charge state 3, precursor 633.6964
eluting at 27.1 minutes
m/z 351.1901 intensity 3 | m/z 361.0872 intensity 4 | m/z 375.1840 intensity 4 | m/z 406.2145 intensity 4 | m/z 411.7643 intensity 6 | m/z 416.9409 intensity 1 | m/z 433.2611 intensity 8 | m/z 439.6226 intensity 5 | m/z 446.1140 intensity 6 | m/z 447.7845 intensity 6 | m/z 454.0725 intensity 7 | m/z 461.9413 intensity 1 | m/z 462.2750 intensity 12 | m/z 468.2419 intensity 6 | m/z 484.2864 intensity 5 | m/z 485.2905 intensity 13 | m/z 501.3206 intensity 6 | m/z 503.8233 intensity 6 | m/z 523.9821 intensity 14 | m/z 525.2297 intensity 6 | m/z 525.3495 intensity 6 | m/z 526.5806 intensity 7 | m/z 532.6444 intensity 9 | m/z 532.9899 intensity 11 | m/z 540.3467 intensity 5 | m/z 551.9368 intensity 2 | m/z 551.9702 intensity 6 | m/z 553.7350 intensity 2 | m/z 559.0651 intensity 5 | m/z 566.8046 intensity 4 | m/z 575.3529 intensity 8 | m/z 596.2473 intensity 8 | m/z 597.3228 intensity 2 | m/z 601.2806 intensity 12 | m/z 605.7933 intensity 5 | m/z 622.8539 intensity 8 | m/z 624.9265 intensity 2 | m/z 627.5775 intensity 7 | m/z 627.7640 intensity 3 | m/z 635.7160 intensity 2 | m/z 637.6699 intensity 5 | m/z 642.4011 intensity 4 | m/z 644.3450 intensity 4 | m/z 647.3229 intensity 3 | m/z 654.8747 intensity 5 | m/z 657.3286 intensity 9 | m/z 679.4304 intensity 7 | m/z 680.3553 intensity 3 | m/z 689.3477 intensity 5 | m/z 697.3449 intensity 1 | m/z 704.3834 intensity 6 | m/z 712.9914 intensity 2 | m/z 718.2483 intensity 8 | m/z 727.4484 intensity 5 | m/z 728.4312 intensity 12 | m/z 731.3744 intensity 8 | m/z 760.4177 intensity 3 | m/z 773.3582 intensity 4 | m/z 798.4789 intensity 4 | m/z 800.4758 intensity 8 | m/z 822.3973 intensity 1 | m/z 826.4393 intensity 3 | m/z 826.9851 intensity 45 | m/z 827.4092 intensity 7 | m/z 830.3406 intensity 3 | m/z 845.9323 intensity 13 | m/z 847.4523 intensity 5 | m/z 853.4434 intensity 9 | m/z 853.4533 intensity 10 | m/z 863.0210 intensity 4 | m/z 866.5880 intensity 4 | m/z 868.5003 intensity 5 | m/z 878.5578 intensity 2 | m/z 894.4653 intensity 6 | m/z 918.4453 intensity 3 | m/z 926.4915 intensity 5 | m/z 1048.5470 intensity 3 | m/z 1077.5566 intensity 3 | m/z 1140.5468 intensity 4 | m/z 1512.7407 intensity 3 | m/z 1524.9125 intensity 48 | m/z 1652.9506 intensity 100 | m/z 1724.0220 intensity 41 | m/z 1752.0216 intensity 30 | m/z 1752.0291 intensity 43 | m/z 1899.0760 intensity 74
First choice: VRVEKPLALAPHAAAAGVE, probable
Chemical formula: C85H143N25O24; Monoisotopic mass: 1898.0738 Da; Error: -3.4 ppm; Matched intensity: 48%; Bond coverage: 10 of 18; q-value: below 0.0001; Source protein: 7,8-dihydroneopterin aldolase (CCNA_00421, A0A0H3C4M3); Protein positions: 110-128; Organism: Caulobacter vibrioides; Observed mass: 1898.067 Da; Termini: one end was not made by the enzyme; Residues the ladder does not order: V1-E4, P6-L7, A8-L9, P11-A14
Peak annotations:
375.1840 → y4
822.3973 → y9
1077.5566 → y12
644.3450 → y14^2
484.2864 → b4
411.7643 → b7^2
503.8233 → b9^2
727.4484 → b14^2
1524.9125 → b15
798.4789 → b16^2
1652.9506 → b17
826.9851 → b17^2
1752.0291 → b18
1724.0220 → a18
1899.0760 → prec

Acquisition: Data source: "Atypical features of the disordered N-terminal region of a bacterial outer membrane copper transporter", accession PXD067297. Species of origin: Caulobacter vibrioides NA1000. Experimental condition: strain: NA1000; medium: PYE. Protein digestion was performed with trypsin. Instrument: timsTOF Pro.